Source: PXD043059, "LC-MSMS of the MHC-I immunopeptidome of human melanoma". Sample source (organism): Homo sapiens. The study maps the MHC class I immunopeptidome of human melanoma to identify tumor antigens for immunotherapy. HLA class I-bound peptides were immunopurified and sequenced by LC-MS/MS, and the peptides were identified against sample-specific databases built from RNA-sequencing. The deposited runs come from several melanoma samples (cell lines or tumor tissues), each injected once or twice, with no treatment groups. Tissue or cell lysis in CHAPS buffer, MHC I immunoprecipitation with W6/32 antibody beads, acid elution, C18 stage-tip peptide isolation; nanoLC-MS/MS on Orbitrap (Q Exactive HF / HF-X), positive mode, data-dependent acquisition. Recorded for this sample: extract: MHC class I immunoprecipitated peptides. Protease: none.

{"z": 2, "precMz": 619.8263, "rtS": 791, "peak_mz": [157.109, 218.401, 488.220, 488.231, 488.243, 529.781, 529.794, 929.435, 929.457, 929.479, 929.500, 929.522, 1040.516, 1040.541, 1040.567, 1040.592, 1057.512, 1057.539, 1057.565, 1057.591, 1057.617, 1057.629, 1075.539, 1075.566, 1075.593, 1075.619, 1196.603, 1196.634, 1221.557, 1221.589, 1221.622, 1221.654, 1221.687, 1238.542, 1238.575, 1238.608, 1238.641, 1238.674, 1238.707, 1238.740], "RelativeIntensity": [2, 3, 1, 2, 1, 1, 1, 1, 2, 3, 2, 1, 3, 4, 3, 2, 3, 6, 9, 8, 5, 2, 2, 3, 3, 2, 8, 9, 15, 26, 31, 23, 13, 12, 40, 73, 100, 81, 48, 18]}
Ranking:
1) RMAEERRKY: 90%
Elemental formula: C51H87N19O15S; Calculated monoisotopic mass: 1237.6350 Da; Bonds covered: 3 of 8; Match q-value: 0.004; Source protein: Microfibrillar-associated protein 1 (MFAP1, P55081); Order not fixed by the main ion series: R1-E4, E5-R7
Peak labels: 1238.64 (prec), 1057.57 (b8), 1040.54 (b8-NH3), 929.48 (b7), 488.23 (b4)